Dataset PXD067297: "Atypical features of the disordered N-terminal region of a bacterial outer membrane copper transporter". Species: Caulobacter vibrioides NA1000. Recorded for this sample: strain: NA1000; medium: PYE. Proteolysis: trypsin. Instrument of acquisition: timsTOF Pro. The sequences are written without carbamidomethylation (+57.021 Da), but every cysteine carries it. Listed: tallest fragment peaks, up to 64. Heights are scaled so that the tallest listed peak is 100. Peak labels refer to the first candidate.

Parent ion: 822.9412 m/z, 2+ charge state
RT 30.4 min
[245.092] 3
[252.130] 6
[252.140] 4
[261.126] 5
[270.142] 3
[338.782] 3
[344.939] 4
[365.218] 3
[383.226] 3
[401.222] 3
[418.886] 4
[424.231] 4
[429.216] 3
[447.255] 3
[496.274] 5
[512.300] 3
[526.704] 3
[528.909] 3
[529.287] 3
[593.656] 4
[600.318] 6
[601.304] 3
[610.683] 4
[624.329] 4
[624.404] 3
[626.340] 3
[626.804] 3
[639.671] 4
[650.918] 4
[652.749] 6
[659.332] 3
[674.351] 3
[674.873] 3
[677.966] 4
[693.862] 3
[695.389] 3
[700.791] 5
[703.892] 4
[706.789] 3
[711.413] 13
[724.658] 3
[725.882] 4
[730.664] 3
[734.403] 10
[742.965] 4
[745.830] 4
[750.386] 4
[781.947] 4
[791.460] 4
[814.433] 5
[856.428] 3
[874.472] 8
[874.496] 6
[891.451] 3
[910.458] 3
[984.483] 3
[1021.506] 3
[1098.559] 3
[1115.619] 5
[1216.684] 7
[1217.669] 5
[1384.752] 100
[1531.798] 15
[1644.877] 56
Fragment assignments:
ion	m/z
y6	711.413
y7 +Y	874.472
y9 +LQ	1115.619
y10 +T	1216.684
y12 +PA	1384.752
y13 +M(+15.99)	1531.798
b2 +LM(+15.99)	261.126
b4 +PA	429.216
b9	1021.506
y10-NH3++	600.318
b4-CH4SO	365.218
a4	401.222
precursor-NH3++	814.433
precursor	1644.877
internal PAT	270.142
internal PATL	383.226
internal PATLQY	674.351
Leading candidate: LM(+15.99)PATLQYSHNILK - very strong, 99%
Modifications: oxidation on M2
Formula: C74H121N19O21S
Calculated monoisotopic mass: 1643.8705 Da
Bonds covered: 7 of 13
Protein match: Methionine adenosyltransferase (metK, A0A0H3C5U2)
Observed mass: 1643.868 Da